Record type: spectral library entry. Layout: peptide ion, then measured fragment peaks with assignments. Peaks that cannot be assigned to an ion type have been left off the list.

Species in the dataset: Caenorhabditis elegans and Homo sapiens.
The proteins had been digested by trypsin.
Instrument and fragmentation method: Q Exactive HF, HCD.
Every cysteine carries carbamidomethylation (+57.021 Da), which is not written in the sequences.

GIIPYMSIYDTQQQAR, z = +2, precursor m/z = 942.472
136.076:999 immonium Y | 143.118:349 a2 | 171.113:324 b2 |
175.120:627 y1 | 392.162:214 int(PYM) | 479.197:304 int(PYMS) |
731.378:534 y6 | 846.410:316 y7 | 992.444:140 y8-NH3 |
1009.476:914 y8 | 1122.554:296 y9 | 1209.580:839 y10 |
1340.635:677 y11 | 1503.672:294 y12 | 1600.741:736 y13
Est. probability: 0.99

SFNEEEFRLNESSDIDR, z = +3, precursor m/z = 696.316
175.119:303 y1 | 201.123:84 int(DI-CO) | 207.113:999 a2 |
216.097:48 int(NE-CO) | 217.080:80 int(ES) | 226.082:41 int(NE-H2O) |
229.117:53 int(DI) | 235.108:196 b2 | 244.093:93 int(NE) |
273.119:35 y2-NH3 | 403.231:190 y3 | 602.802:62 y10 2+ |
605.287:55 y5 | 676.335:185 y11 2+ | 692.321:110 y6 |
740.858:161 y12 2+ | 796.369:44 y13-H2O 2+ | 805.377:253 y13 2+ |
821.368:40 y7 | 860.888:65 y14-H2O 2+ | 869.898:176 y14 2+ |
917.916:35 y15-H2O 2+ | 918.410:186 y15-NH3 2+ | 926.921:423 y15 2+ |
935.416:50 y8 | 1048.484:42 y9
Est. probability: 0.99